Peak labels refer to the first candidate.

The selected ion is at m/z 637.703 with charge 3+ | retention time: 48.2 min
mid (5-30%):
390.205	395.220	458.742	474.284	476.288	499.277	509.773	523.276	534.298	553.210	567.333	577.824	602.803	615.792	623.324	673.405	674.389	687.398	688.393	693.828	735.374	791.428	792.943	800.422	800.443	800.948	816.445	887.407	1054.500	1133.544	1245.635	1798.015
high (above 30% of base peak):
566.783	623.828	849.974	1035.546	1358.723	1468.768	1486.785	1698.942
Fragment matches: y6 (673.405); y9^2+ +GAD (458.742); y10^2+ +E (523.276); y11^2+ +S (566.783); y12 +L (1245.635); y12^2+ (623.324); y13 +L (1358.723); y14 +Q (1486.785); y15^2+ +L (800.443); y16 +V (1698.942); y16^2+ (849.974); y17 +V (1798.015); y14-18 (1468.768); y14-17^2+ (735.374); y15-18^2+ (791.428); y15^2+ M+1 (800.948)
Candidate: LVVLQLLSEGADKEAVAR
Posterior probability: 0.99
Alternatives: n/a
Chemical formula: C84H147N23O27 | Calculated monoisotopic mass: 1910.0837 Da | Share of listed intensity explained: 64% | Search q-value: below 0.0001 | Protein: FrnE protein (CCNA_01919, A0A0H3C932) | Taxon: Caulobacter vibrioides | Measured neutral mass: 1910.087 Da

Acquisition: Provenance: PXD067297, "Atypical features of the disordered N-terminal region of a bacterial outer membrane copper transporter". Source species: Caulobacter vibrioides NA1000. The sample: strain: NA1000; medium: PYE. The enzyme used for digestion was trypsin. What were the spectra measured on? timsTOF Pro.